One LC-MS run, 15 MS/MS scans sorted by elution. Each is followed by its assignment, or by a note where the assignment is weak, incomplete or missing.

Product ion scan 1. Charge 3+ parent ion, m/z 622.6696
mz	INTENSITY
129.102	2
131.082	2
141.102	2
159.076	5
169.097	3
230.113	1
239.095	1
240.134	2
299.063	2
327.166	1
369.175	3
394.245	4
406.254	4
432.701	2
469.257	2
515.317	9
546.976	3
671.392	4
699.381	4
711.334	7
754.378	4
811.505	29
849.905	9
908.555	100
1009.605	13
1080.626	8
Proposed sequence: SAAPAAETSATPPAKPATVK
Estimated probability: 90%
Calculated monoisotopic mass: 1864.9894 Da
Mass error: -1.3 ppm
Intensity explained: 82%
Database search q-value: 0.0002
Fragment ions:
515.317 → y5
811.505 → y8
406.254 → y8^2
908.555 → y9
1009.605 → y10
699.381 → y14^2
159.076 → b2
230.113 → b3
327.166 → b4
129.102 → y1-H2O
131.082 → a2
141.102 → int AP-CO
169.097 → int AP
240.134 → int AAP
369.175 → int PAAE
394.245 → int PPAK

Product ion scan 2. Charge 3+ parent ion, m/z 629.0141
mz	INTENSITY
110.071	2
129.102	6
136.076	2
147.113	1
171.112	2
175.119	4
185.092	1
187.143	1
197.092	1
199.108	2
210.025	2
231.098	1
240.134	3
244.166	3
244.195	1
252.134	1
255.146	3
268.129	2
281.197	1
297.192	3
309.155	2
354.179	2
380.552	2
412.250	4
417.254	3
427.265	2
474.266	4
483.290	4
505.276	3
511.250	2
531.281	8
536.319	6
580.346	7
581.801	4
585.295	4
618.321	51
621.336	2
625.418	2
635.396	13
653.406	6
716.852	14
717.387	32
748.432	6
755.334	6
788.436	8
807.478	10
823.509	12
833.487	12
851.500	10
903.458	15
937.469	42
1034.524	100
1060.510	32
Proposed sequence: ARKPVTPTPGYVSSATPR
Estimated probability: 90%
Calculated monoisotopic mass: 1884.0217 Da
Mass error: -0.7 ppm
Intensity explained: 64%
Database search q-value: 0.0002
Species: Chlamydomonas reinhardtii
Fragment ions:
175.119 → y1
531.281 → y5
618.321 → y6
717.387 → y7
937.469 → y9
1034.524 → y10
653.406 → b6
851.500 → b8
255.146 → y2-NH3
635.396 → b6-H2O
833.487 → b8-H2O
417.254 → b8-H2O^2
823.509 → a8
171.112 → int TP-CO
199.108 → int TP
136.076 → imm. Y

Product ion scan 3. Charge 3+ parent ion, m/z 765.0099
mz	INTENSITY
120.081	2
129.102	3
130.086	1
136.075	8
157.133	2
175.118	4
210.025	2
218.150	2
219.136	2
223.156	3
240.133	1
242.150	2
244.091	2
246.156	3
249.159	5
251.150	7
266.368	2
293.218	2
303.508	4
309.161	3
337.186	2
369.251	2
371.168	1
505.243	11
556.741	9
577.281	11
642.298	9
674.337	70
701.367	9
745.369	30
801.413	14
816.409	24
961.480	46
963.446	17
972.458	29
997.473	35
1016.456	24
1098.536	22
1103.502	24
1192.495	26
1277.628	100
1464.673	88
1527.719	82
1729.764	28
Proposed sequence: YLNNHSGPNDFAM[+15.9949]AAPATEEK
Estimated probability: 90%
Calculated monoisotopic mass: 2292.0117 Da
Mass error: -1.7 ppm
Intensity explained: 29%
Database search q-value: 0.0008
Species: Chlamydomonas reinhardtii
Fragment ions:
577.281 → y5
674.337 → y6
745.369 → y7
816.409 → y8
963.446 → y9
505.243 → b4
642.298 → b5
556.741 → b10^2
129.102 → y1-H2O
130.086 → y1-NH3
1016.456 → y10-H2O
249.159 → a2
240.133 → int AAP
120.081 → imm. F
136.075 → imm. Y

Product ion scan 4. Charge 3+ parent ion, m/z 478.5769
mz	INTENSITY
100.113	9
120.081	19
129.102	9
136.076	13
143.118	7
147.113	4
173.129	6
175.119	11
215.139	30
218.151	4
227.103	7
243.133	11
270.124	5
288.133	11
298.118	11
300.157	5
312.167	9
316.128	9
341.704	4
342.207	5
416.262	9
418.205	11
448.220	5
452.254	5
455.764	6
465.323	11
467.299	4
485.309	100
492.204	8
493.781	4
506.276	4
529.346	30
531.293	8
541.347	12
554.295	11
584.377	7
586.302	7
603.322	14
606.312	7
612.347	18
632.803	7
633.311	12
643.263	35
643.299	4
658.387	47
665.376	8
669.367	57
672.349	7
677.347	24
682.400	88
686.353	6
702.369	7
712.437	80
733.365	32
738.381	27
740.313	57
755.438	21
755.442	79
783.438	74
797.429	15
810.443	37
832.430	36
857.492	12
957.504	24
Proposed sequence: FINDFDPNRPAK
Estimated probability: 90%
Calculated monoisotopic mass: 1432.7099 Da
Mass error: -0.7 ppm
Intensity explained: 12%
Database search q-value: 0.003
Species: Chlamydomonas reinhardtii
Fragment ions:
147.113 → y1
218.151 → y2
682.400 → y6
341.704 → y6^2
797.429 → y7
129.102 → y1-H2O
665.376 → y6-NH3
120.081 → imm. F

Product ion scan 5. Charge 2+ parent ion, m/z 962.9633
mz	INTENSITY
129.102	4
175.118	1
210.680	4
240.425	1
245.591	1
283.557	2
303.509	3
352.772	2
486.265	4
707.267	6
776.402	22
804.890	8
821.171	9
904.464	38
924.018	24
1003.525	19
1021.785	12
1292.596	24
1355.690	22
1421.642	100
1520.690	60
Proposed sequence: EFKVEC[+57.0215]EVGAPQVNYR
Estimated probability: 90%
Calculated monoisotopic mass: 1923.9149 Da
Mass error: -1.5 ppm
Intensity explained: 73%
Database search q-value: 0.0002
Species: Chlamydomonas reinhardtii
Fragment ions:
175.118 → y1
776.402 → y6
904.464 → y8
1003.525 → y9
1292.596 → y11
1421.642 → y12
1520.690 → y13
486.265 → b4-H2O

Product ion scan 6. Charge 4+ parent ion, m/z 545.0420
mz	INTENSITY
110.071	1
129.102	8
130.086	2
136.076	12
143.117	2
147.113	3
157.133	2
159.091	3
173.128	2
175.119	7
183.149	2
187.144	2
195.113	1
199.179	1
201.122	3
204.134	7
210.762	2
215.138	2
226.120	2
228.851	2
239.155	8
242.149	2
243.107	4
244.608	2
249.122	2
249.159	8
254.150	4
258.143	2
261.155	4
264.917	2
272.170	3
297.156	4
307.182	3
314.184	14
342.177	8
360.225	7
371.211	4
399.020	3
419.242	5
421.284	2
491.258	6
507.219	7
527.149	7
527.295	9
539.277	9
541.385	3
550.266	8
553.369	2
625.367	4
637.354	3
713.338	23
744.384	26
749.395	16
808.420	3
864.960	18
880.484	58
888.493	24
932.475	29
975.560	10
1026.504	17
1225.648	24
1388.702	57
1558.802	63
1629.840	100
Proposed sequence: YLATVAAVYHRPPETFVSR
Estimated probability: 90%
Calculated monoisotopic mass: 2176.1429 Da
Mass error: -1.8 ppm
Intensity explained: 53%
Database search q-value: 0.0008
Species: Chlamydomonas reinhardtii
Fragment ions:
175.119 → y1
932.475 → y8
1225.648 → y10
1388.702 → y11
744.384 → y12^2
1558.802 → y13
1629.840 → y14
864.960 → y15^2
491.258 → y4-NH3
249.159 → a2
173.128 → int TV-CO
195.113 → int PP
201.122 → int TV
242.149 → int VAA
249.122 → int TF
110.071 → imm. H
136.076 → imm. Y

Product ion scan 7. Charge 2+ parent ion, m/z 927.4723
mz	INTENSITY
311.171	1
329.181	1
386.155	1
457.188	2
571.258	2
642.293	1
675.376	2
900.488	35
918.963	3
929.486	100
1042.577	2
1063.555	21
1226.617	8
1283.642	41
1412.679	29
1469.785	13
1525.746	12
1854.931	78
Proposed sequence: LSQLEGYYPQSSNVLR
Estimated probability: 90%
Calculated monoisotopic mass: 1852.9319 Da
Mass error: -1.0 ppm
Intensity explained: 43%
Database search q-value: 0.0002
Species: Chlamydomonas reinhardtii
Fragment ions:
675.376 → y6
900.488 → y8
1063.555 → y9
1226.617 → y10
1283.642 → y11
1412.679 → y12
1525.746 → y13
329.181 → b3
311.171 → b3-H2O
918.963 → prec-NH3^2

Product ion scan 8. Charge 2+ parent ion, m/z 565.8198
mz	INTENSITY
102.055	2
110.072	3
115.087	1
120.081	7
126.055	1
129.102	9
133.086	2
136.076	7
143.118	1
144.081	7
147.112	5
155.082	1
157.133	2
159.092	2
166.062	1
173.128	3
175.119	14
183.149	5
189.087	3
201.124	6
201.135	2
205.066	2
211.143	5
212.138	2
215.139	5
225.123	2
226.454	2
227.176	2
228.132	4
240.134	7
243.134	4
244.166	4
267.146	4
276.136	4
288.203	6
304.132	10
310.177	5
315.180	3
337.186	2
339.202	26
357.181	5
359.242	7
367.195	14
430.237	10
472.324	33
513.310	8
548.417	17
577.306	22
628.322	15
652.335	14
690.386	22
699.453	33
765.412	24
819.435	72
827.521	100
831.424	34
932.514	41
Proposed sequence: M[+15.9949]GVQNILALR
Estimated probability: 99%
Calculated monoisotopic mass: 1129.6278 Da
Mass error: -2.4 ppm
Intensity explained: 33%
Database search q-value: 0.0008
Species: Chlamydomonas reinhardtii
Fragment ions:
175.119 → y1
288.203 → y2
359.242 → y3
472.324 → y4
699.453 → y6
827.521 → y7
205.066 → b2
304.132 → b3
240.134 → b3-CH4SO
276.136 → a3

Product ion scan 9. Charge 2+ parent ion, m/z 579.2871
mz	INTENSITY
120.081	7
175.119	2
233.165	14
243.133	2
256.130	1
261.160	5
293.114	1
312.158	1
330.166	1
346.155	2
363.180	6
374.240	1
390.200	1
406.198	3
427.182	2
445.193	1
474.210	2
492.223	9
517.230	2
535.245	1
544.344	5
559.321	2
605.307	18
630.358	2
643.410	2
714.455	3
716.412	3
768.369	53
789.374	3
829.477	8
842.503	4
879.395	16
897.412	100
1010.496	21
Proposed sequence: FLEYLEMGR
Estimated probability: 99%
Calculated monoisotopic mass: 1156.5587 Da
Mass error: +0.8 ppm
Intensity explained: 86%
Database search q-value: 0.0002
Species: Chlamydomonas reinhardtii
Fragment ions:
175.119 → y1
363.180 → y3
492.223 → y4
605.307 → y5
768.369 → y6
897.412 → y7
1010.496 → y8
261.160 → b2
390.200 → b3
346.155 → y3-NH3
474.210 → y4-H2O
879.395 → y7-H2O
233.165 → a2
243.133 → int LE
293.114 → int EY
406.198 → int LEY
120.081 → imm. F

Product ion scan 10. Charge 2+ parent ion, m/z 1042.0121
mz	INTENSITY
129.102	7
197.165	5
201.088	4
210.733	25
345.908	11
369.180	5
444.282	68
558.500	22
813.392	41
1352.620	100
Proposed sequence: KIEFNVNDAC[+57.0215]DVFSPSLK
Estimated probability: 60%
Alternative assignments: none of these (confidence 40%)
Fragment ions:
444.282 → y4
1352.620 → y12
129.102 → y1-H2O

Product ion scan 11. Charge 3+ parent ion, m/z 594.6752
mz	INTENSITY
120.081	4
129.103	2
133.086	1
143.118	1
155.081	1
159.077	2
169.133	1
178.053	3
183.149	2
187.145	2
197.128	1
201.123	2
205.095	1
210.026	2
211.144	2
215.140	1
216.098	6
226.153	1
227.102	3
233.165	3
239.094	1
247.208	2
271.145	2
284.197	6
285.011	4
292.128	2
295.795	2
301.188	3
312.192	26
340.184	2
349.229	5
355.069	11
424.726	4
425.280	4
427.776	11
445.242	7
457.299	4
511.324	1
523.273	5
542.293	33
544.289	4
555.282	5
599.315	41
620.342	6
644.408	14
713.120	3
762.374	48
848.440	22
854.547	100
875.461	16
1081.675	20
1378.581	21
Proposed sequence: TGGLGDVTGGLPIELVKR
Estimated probability: 90%
Calculated monoisotopic mass: 1781.0047 Da
Mass error: -0.5 ppm
Intensity explained: 32%
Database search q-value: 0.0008
Fragment ions:
644.408 → y5
854.547 → y7
427.776 → y7^2
1081.675 → y10
159.077 → b2
216.098 → b3

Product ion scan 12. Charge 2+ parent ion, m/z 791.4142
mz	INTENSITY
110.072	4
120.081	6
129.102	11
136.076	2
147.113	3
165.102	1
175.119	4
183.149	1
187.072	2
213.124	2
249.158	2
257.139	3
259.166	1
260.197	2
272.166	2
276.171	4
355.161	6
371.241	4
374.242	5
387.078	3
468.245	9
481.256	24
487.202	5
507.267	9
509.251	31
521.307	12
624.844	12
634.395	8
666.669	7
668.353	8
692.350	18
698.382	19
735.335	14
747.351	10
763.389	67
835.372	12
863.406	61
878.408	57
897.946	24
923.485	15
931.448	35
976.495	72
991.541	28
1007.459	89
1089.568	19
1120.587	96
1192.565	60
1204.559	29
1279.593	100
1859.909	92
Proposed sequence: ADFKEEDLLFNLK
Estimated probability: 99%
Calculated monoisotopic mass: 1580.8086 Da
Mass error: +3.3 ppm
Intensity explained: 18%
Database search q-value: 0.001
Species: Chlamydomonas reinhardtii
Fragment ions:
147.113 → y1
260.197 → y2
374.242 → y3
521.307 → y4
634.395 → y5
991.541 → y8
1120.587 → y9
624.844 → y10^2
698.382 → y11^2
187.072 → b2
129.102 → y1-H2O
120.081 → imm. F

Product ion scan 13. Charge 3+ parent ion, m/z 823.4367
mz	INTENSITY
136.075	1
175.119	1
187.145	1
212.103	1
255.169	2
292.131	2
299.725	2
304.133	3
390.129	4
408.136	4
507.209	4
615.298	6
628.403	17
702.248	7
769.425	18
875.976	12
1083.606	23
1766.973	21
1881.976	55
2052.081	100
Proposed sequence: MATLGLDQTPEEFVAGLAPPVRR
Estimated probability: 90%
Calculated monoisotopic mass: 2467.2893 Da
Mass error: -0.4 ppm
Intensity explained: 70%
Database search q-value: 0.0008
Species: Chlamydomonas reinhardtii
Fragment ions:
175.119 → y1
769.425 → y14^2
1766.973 → y16
1881.976 → y17
2052.081 → y19
304.133 → b3

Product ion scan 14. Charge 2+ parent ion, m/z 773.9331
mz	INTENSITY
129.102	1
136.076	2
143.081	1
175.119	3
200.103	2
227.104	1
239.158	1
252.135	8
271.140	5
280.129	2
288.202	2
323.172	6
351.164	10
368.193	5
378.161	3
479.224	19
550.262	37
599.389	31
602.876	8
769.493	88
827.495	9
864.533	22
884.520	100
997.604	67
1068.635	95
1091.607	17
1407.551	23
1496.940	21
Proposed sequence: [-17.0265]-QPAAQAIDGLPTLLR
Estimated probability: 99%
Calculated monoisotopic mass: 1545.8515 Da
Mass error: +0.1 ppm
Intensity explained: 81%
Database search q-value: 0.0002
Species: Chlamydomonas reinhardtii
Fragment ions:
175.119 → y1
288.202 → y2
599.389 → y5
769.493 → y7
884.520 → y8
997.604 → y9
1068.635 → y10
280.129 → b3
351.164 → b4
479.224 → b5
550.262 → b6
252.135 → a3
323.172 → a4
143.081 → int AA
200.103 → int AQ
271.140 → int AAQ
368.193 → int PAAQ

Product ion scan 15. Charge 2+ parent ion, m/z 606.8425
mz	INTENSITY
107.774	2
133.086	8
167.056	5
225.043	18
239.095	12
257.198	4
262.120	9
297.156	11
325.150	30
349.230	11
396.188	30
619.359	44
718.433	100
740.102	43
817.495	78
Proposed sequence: [-17.0265]-QAAAAVVMTLVR
Estimated probability: 90%
Calculated monoisotopic mass: 1211.6696 Da
Mass error: +0.7 ppm
Intensity explained: 72%
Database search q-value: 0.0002
Fragment ions:
619.359 → y5
718.433 → y6
817.495 → y7
325.150 → b4
396.188 → b5
297.156 → a4

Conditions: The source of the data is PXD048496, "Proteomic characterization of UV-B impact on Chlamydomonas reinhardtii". Origin (species): Chlamydomonas reinhardtii. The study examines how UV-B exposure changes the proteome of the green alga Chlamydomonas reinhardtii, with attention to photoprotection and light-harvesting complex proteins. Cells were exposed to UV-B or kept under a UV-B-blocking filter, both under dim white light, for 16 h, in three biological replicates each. Conditions of this sample: material: cells, membrane-enriched pellet; treatment: UV-B; time: 16 h; medium: High Salt Medium. The digestion used trypsin. The instrument used was Q Exactive HF.